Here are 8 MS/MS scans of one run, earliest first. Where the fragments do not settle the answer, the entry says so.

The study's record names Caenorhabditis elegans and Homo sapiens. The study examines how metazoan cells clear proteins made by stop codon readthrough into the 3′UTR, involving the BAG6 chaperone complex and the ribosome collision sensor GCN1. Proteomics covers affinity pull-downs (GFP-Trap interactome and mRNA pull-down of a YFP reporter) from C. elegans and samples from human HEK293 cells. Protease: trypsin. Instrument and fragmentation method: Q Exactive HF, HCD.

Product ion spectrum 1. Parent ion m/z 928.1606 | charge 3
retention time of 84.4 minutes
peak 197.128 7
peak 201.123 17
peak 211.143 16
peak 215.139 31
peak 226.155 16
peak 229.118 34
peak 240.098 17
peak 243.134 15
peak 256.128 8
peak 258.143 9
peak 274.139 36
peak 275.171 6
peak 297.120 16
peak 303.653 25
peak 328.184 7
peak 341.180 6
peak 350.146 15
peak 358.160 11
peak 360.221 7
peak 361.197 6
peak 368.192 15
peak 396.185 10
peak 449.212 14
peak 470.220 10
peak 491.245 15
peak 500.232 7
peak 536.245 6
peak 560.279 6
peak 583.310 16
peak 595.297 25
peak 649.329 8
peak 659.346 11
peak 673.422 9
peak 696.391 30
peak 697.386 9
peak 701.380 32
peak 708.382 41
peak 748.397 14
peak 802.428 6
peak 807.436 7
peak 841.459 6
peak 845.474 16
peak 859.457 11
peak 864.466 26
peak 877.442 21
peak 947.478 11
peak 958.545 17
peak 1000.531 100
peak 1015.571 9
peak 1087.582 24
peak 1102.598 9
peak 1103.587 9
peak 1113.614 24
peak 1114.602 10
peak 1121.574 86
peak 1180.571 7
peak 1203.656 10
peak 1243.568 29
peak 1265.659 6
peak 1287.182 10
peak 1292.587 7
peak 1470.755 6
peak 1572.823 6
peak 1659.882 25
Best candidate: PLPDHVSIVEPKDEILPTTPISEQK
How sure: almost certain
Could also be: none found
PTMs: none
Share of listed intensity explained: 38%
Peak annotations:
peak 197.128 7 unassigned
peak 201.123 17 unassigned
peak 211.143 16 b2
peak 215.139 31 unassigned
peak 226.155 16 unassigned
peak 229.118 34 unassigned
peak 240.098 17 unassigned
peak 243.134 15 unassigned
peak 256.128 8 unassigned
peak 258.143 9 y2-NH3
peak 274.139 36 unassigned
peak 275.171 6 y2
peak 297.120 16 unassigned
peak 303.653 25 unassigned
peak 328.184 7 unassigned
peak 341.180 6 int. PKD
peak 350.146 15 int. PDH
peak 358.160 11 int. DEI
peak 360.221 7 unassigned
peak 361.197 6 unassigned
peak 368.192 15 unassigned
peak 396.185 10 unassigned
peak 449.212 14 int. PDHV
peak 470.220 10 int. EPKD
peak 491.245 15 y4
peak 500.232 7 unassigned
peak 536.245 6 int. PDHVS
peak 560.279 6 b5
peak 583.310 16 int. PKDEI
peak 595.297 25 unassigned
peak 649.329 8 int. PDHVSI
peak 659.346 11 b6
peak 673.422 9 unassigned
peak 696.391 30 int. PKDEIL
peak 697.386 9 unassigned
peak 701.380 32 y6
peak 708.382 41 unassigned
peak 748.397 14 unassigned
peak 802.428 6 y7
peak 807.436 7 unassigned
peak 841.459 6 b8-H2O
peak 845.474 16 unassigned
peak 859.457 11 b8
peak 864.466 26 unassigned
peak 877.442 21 unassigned
peak 947.478 11 unassigned
peak 958.545 17 b9
peak 1000.531 100 y9
peak 1015.571 9 unassigned
peak 1087.582 24 b10
peak 1102.598 9 unassigned
peak 1103.587 9 y20-NH3++
peak 1113.614 24 y10
peak 1114.602 10 unassigned
peak 1121.574 86 unassigned
peak 1180.571 7 unassigned
peak 1203.656 10 unassigned
peak 1243.568 29 unassigned
peak 1265.659 6 unassigned
peak 1287.182 10 unassigned
peak 1292.587 7 unassigned
peak 1470.755 6 y13
peak 1572.823 6 unassigned
peak 1659.882 25 unassigned

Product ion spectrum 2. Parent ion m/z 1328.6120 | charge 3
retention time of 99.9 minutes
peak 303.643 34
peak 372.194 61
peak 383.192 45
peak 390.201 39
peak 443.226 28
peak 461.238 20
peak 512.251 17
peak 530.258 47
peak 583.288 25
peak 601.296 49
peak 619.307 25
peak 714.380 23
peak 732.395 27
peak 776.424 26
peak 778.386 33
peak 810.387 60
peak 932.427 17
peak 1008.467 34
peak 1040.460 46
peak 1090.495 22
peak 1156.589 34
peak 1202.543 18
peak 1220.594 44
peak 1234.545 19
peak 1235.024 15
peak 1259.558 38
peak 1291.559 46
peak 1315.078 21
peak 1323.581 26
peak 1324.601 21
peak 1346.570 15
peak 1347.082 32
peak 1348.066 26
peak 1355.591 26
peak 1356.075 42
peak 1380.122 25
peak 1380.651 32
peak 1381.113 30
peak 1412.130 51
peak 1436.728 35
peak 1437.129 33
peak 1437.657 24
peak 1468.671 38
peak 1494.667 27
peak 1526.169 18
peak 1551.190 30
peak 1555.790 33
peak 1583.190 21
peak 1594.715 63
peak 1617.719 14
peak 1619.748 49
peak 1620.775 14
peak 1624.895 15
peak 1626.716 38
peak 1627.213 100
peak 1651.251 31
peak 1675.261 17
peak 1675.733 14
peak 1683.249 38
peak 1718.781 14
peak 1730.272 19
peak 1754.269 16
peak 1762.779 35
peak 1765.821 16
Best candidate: ELFASALSNDLLQNC(+57.02)Q(+0.98)VSEEDGRGEPAM(+15.99)ESSQIVSR
How sure: about even
Could also be: ELFASALSNDLLQN(+0.98)C(+57.02)QVSEEDGRGEPAM(+15.99)ESSQIVSR (less likely)
Peak annotations for the first candidate:
peak 303.643 34 unassigned
peak 372.194 61 b3-H2O
peak 383.192 45 unassigned
peak 390.201 39 b3
peak 443.226 28 b4-H2O
peak 461.238 20 b4
peak 512.251 17 unassigned
peak 530.258 47 b5-H2O
peak 583.288 25 unassigned
peak 601.296 49 b6-H2O
peak 619.307 25 b6
peak 714.380 23 b7-H2O
peak 732.395 27 b7
peak 776.424 26 y7
peak 778.386 33 unassigned
peak 810.387 60 y15++
peak 932.427 17 y17++
peak 1008.467 34 y19-CH4SO++
peak 1040.460 46 y19++
peak 1090.495 22 unassigned
peak 1156.589 34 y11-CH4SO
peak 1202.543 18 y22-CH4SO++
peak 1220.594 44 y11
peak 1234.545 19 y22++
peak 1235.024 15 unassigned
peak 1259.558 38 y23-CH4SO++
peak 1291.559 46 y23++
peak 1315.078 21 unassigned
peak 1323.581 26 y24-CH4SO++
peak 1324.601 21 unassigned
peak 1346.570 15 y24-H2O++
peak 1347.082 32 y24-NH3++
peak 1348.066 26 unassigned
peak 1355.591 26 y24++
peak 1356.075 42 unassigned
peak 1380.122 25 y25-CH4SO++
peak 1380.651 32 unassigned
peak 1381.113 30 unassigned
peak 1412.130 51 y25++
peak 1436.728 35 unassigned
peak 1437.129 33 unassigned
peak 1437.657 24 unassigned
peak 1468.671 38 y26++
peak 1494.667 27 unassigned
peak 1526.169 18 y27++
peak 1551.190 30 unassigned
peak 1555.790 33 unassigned
peak 1583.190 21 y28++
peak 1594.715 63 y29-CH4SO++
peak 1617.719 14 y29-H2O++
peak 1619.748 49 y15
peak 1620.775 14 unassigned
peak 1624.895 15 unassigned
peak 1626.716 38 y29++
peak 1627.213 100 y29++ 13C
peak 1651.251 31 unassigned
peak 1675.261 17 unassigned
peak 1675.733 14 unassigned
peak 1683.249 38 y30++
peak 1718.781 14 y31++
peak 1730.272 19 unassigned
peak 1754.269 16 unassigned
peak 1762.779 35 unassigned
peak 1765.821 16 unassigned

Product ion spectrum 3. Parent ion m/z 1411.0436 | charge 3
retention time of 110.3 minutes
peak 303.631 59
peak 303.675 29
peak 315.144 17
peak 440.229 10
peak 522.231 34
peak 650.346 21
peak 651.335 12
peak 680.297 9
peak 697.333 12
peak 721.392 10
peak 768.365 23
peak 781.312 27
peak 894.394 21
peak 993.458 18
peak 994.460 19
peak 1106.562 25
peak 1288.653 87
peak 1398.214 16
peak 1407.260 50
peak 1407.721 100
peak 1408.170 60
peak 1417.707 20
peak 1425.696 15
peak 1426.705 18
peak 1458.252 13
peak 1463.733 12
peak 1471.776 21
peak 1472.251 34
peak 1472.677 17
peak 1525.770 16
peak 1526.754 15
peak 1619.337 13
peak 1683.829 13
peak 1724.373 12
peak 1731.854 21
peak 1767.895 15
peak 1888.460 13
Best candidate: GPVWQEAPQLPVDPHRDTILN(+0.98)AIEQHPVVVISGDTGC(+57.02)GK
How sure: about even
Could also be: GPVWQEAPQLPVDPHR(+0.98)DTILNAIEQHPVVVISGDTGC(+57.02)GK (less likely); GPVWQEAPQLPVDPHRDTILNAIEQ(+0.98)HPVVVISGDTGC(+57.02)GK (less likely)
Peak annotations for the first candidate:
peak 303.631 59 unassigned
peak 303.675 29 unassigned
peak 315.144 17 int. WQ
peak 440.229 10 b4
peak 522.231 34 y5
peak 650.346 21 int. PQLPVD
peak 651.335 12 unassigned
peak 680.297 9 b6-NH3
peak 697.333 12 b6
peak 721.392 10 unassigned
peak 768.365 23 b7
peak 781.312 27 y8
peak 894.394 21 y9
peak 993.458 18 y10
peak 994.460 19 y10 13C
peak 1106.562 25 b10
peak 1288.653 87 y13
peak 1398.214 16 unassigned
peak 1407.260 50 unassigned
peak 1407.721 100 y26++
peak 1408.170 60 unassigned
peak 1417.707 20 b13
peak 1425.696 15 y14
peak 1426.705 18 y14 13C
peak 1458.252 13 unassigned
peak 1463.733 12 b26-NH3++
peak 1471.776 21 unassigned
peak 1472.251 34 b26++
peak 1472.677 17 unassigned
peak 1525.770 16 unassigned
peak 1526.754 15 unassigned
peak 1619.337 13 unassigned
peak 1683.829 13 y31++
peak 1724.373 12 unassigned
peak 1731.854 21 unassigned
peak 1767.895 15 y33++
peak 1888.460 13 unassigned

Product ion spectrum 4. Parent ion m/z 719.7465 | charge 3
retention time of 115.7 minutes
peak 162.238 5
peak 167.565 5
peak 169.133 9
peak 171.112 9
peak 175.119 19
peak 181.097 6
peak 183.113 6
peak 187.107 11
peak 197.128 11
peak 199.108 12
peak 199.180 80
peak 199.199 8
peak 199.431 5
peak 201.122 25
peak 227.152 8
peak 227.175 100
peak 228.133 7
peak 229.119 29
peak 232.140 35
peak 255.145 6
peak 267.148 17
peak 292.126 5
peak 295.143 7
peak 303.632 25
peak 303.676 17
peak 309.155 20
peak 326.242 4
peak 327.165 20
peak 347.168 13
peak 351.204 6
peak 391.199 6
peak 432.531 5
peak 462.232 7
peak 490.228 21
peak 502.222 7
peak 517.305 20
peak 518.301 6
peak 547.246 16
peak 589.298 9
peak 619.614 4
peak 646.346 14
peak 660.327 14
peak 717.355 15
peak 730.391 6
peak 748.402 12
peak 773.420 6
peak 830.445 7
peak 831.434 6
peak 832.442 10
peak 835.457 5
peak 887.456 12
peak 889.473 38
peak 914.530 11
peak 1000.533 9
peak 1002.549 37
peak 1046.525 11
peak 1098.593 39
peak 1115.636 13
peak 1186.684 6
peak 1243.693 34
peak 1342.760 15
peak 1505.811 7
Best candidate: LLVPTQYVGAIIGK(+58.01)EGATIR
How sure: more likely than not
Could also be: none found
Peak annotations:
peak 162.238 5 unassigned
peak 167.565 5 unassigned
peak 169.133 9 int. VP-CO
peak 171.112 9 int. IG
peak 175.119 19 y1
peak 181.097 6 int. PT-H2O
peak 183.113 6 unassigned
peak 187.107 11 unassigned
peak 197.128 11 int. VP
peak 199.108 12 int. PT
peak 199.180 80 a2
peak 199.199 8 unassigned
peak 199.431 5 unassigned
peak 201.122 25 unassigned
peak 227.152 8 unassigned
peak 227.175 100 b2
peak 228.133 7 int. VGA
peak 229.119 29 unassigned
peak 232.140 35 unassigned
peak 255.145 6 unassigned
peak 267.148 17 unassigned
peak 292.126 5 int. QY
peak 295.143 7 unassigned
peak 303.632 25 unassigned
peak 303.676 17 unassigned
peak 309.155 20 int. PTQ-H2O
peak 326.242 4 b3
peak 327.165 20 int. PTQ
peak 347.168 13 unassigned
peak 351.204 6 unassigned
peak 391.199 6 unassigned
peak 432.531 5 unassigned
peak 462.232 7 unassigned
peak 490.228 21 int. PTQY
peak 502.222 7 unassigned
peak 517.305 20 y5
peak 518.301 6 unassigned
peak 547.246 16 unassigned
peak 589.298 9 int. PTQYV
peak 619.614 4 unassigned
peak 646.346 14 y6
peak 660.327 14 unassigned
peak 717.355 15 unassigned
peak 730.391 6 unassigned
peak 748.402 12 unassigned
peak 773.420 6 unassigned
peak 830.445 7 unassigned
peak 831.434 6 unassigned
peak 832.442 10 y7
peak 835.457 5 unassigned
peak 887.456 12 unassigned
peak 889.473 38 y8
peak 914.530 11 b8
peak 1000.533 9 unassigned
peak 1002.549 37 y9
peak 1046.525 11 unassigned
peak 1098.593 39 y10-NH3
peak 1115.636 13 y10
peak 1186.684 6 y11
peak 1243.693 34 y12
peak 1342.760 15 y13
peak 1505.811 7 y14

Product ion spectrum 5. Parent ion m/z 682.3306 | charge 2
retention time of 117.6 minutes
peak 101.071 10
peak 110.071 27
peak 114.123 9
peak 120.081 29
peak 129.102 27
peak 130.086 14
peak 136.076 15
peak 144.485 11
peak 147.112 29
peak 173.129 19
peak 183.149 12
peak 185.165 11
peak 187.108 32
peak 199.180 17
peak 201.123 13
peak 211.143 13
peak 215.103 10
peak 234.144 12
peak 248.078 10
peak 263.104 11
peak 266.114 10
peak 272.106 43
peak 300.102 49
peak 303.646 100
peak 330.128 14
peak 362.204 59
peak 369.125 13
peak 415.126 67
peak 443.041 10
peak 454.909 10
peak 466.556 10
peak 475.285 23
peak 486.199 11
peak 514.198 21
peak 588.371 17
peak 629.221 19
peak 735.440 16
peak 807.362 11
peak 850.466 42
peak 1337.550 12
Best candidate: C(+39.99)GVDVDFLISQK
How sure: more likely than not
Could also be: none found
Peak annotations:
peak 101.071 10 immonium Q
peak 110.071 27 unassigned
peak 114.123 9 unassigned
peak 120.081 29 immonium F
peak 129.102 27 y1-H2O
peak 130.086 14 y1-NH3
peak 136.076 15 unassigned
peak 144.485 11 unassigned
peak 147.112 29 y1
peak 173.129 19 int. IS-CO
peak 183.149 12 unassigned
peak 185.165 11 unassigned
peak 187.108 32 int. VD-CO
peak 199.180 17 unassigned
peak 201.123 13 int. IS
peak 211.143 13 unassigned
peak 215.103 10 int. VD
peak 234.144 12 unassigned
peak 248.078 10 unassigned
peak 263.104 11 int. DF
peak 266.114 10 unassigned
peak 272.106 43 a3
peak 300.102 49 b3
peak 303.646 100 unassigned
peak 330.128 14 int. DVD
peak 362.204 59 y3
peak 369.125 13 unassigned
peak 415.126 67 b4
peak 443.041 10 unassigned
peak 454.909 10 unassigned
peak 466.556 10 unassigned
peak 475.285 23 y4
peak 486.199 11 a5
peak 514.198 21 b5
peak 588.371 17 y5
peak 629.221 19 b6
peak 735.440 16 y6
peak 807.362 11 unassigned
peak 850.466 42 y7
peak 1337.550 12 unassigned

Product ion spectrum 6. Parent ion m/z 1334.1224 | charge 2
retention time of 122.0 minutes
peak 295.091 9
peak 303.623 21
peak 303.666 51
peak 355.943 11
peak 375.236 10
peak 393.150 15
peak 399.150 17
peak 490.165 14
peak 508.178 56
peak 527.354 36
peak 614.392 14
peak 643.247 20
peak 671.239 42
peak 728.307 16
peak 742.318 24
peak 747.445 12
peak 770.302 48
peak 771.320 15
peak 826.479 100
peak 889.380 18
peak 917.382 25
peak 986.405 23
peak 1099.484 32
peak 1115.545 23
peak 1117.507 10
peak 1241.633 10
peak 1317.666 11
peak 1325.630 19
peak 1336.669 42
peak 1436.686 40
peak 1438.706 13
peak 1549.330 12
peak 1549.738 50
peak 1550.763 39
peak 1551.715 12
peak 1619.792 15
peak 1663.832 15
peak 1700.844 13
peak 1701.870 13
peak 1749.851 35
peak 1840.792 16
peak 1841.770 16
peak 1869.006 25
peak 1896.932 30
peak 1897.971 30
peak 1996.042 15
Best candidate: unidentified

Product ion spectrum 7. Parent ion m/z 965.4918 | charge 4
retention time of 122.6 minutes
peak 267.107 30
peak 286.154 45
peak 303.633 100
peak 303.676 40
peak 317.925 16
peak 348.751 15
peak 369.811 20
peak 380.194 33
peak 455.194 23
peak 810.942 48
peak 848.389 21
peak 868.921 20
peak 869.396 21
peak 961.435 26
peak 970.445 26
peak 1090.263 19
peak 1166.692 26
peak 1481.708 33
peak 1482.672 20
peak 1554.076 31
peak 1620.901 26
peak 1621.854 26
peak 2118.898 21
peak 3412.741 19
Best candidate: EHILEDEKPESISDTTDLALPPEMPILIDFHALK at M+2
How sure: about even
Could also be: none found
Peak annotations:
peak 267.107 30 b2
peak 286.154 45 unassigned
peak 303.633 100 unassigned
peak 303.676 40 unassigned
peak 317.925 16 unassigned
peak 348.751 15 unassigned
peak 369.811 20 unassigned
peak 380.194 33 b3
peak 455.194 23 int. PPEM
peak 810.942 48 y14++
peak 848.389 21 b7-H2O
peak 868.921 20 unassigned
peak 869.396 21 unassigned
peak 961.435 26 b17-H2O++
peak 970.445 26 b17++
peak 1090.263 19 unassigned
peak 1166.692 26 y10
peak 1481.708 33 unassigned
peak 1482.672 20 unassigned
peak 1554.076 31 unassigned
peak 1620.901 26 y14
peak 1621.854 26 unassigned
peak 2118.898 21 unassigned
peak 3412.741 19 unassigned

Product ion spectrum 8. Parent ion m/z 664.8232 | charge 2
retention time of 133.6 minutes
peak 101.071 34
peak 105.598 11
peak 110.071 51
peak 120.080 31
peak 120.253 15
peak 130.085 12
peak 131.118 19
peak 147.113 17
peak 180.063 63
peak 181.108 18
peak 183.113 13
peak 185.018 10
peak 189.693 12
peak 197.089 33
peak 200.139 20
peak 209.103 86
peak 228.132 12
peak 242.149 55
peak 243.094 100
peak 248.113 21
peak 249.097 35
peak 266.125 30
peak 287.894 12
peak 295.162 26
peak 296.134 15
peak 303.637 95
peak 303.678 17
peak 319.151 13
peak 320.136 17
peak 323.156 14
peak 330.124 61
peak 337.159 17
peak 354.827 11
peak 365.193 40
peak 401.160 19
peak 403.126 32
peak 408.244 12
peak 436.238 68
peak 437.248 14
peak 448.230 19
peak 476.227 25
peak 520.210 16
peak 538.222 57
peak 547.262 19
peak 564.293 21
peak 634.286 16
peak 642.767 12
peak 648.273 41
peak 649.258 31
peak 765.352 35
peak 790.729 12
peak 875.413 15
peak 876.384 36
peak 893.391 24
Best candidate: VQHSFYMRMK at M+2
How sure: less likely
Could also be: none found
Peak annotations:
peak 101.071 34 immonium Q
peak 105.598 11 unassigned
peak 110.071 51 immonium H
peak 120.080 31 immonium F
peak 120.253 15 unassigned
peak 130.085 12 y1-NH3
peak 131.118 19 unassigned
peak 147.113 17 y1
peak 180.063 63 unassigned
peak 181.108 18 unassigned
peak 183.113 13 unassigned
peak 185.018 10 unassigned
peak 189.693 12 unassigned
peak 197.089 33 unassigned
peak 200.139 20 a2
peak 209.103 86 unassigned
peak 228.132 12 b2
peak 242.149 55 unassigned
peak 243.094 100 unassigned
peak 248.113 21 unassigned
peak 249.097 35 unassigned
peak 266.125 30 unassigned
peak 287.894 12 unassigned
peak 295.162 26 unassigned
peak 296.134 15 unassigned
peak 303.637 95 unassigned
peak 303.678 17 unassigned
peak 319.151 13 unassigned
peak 320.136 17 unassigned
peak 323.156 14 unassigned
peak 330.124 61 unassigned
peak 337.159 17 unassigned
peak 354.827 11 unassigned
peak 365.193 40 b3
peak 401.160 19 unassigned
peak 403.126 32 unassigned
peak 408.244 12 unassigned
peak 436.238 68 unassigned
peak 437.248 14 unassigned
peak 448.230 19 unassigned
peak 476.227 25 unassigned
peak 520.210 16 unassigned
peak 538.222 57 unassigned
peak 547.262 19 unassigned
peak 564.293 21 unassigned
peak 634.286 16 unassigned
peak 642.767 12 unassigned
peak 648.273 41 unassigned
peak 649.258 31 unassigned
peak 765.352 35 unassigned
peak 790.729 12 unassigned
peak 875.413 15 y6
peak 876.384 36 b7-NH3
peak 893.391 24 b7